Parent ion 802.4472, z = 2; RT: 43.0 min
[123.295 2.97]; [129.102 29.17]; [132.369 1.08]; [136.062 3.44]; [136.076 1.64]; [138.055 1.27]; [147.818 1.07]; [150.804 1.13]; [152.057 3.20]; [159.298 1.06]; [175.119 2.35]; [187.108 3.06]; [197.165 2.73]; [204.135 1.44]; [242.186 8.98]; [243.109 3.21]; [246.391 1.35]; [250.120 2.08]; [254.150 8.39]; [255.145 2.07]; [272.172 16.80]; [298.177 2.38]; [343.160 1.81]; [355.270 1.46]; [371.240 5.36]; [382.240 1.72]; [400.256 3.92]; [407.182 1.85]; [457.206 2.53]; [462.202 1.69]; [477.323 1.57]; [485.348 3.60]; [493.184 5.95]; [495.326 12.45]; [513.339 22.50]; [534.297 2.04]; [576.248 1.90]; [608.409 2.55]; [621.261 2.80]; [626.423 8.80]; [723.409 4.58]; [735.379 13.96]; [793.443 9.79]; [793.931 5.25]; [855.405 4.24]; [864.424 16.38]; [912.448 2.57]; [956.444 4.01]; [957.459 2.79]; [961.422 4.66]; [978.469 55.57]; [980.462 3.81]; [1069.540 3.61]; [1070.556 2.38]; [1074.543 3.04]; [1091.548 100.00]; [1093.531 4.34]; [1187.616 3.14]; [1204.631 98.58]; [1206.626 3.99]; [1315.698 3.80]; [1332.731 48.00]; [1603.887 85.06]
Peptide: GTIKLLNENSYVPR
Conf.: 0.99
Molecular formula: C71H118N20O22 | Calculated mass: 1602.8730 Da | Explained intensity: 75% | Cleavages seen: 10 of 13 | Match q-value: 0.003 | Protein: Transferrin receptor protein 1 (TFRC, P02786) | Protein positions: 142-155 | Taxon: Homo sapiens | Observed mass: 1602.880 Da | Order taken from the database: G1-T2, I3-K4, N9-S10
Peak assignments: y1 at 175.119, y2 at 272.172, y3 at 371.240, y4 at 534.297, y6 at 735.379, y7 at 864.424, y8 at 978.469, y9 at 1091.548, y10 at 1204.631, y12++ at 723.409, b4 at 400.256, b5 at 513.339, b6 at 626.423, y2-NH3 at 255.145, y10-NH3 at 1187.616, b3-H2O at 254.150, b4-H2O at 382.240, b5-H2O at 495.326, b6-H2O at 608.409, b12-NH3 at 1315.698, a5 at 485.348, precursor-H2O++ at 793.443, precursor-NH3++ at 793.931, precursor at 1603.887, int. IK at 242.186, int. IKL at 355.270, Y immonium at 136.076

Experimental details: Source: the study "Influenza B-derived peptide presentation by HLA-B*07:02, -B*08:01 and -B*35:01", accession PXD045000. Derived from Homo sapiens. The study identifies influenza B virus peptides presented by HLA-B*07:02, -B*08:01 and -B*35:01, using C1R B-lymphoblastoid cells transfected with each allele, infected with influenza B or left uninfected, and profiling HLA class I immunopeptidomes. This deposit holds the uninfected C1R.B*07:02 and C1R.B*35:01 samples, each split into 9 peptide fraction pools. Sample conditions: strain: C1R.B*35:01; material: B-lymphoblastoid cells; genotype: transfected with HLA-B*35:01; treatment: uninfected; extract: HLA class I peptides immunopurified with W6/32 antibody; fraction: pool 9. Was there a digestion step? No, the peptides were measured without protease treatment. The mass spectrometer used for acquisition was Q Exactive.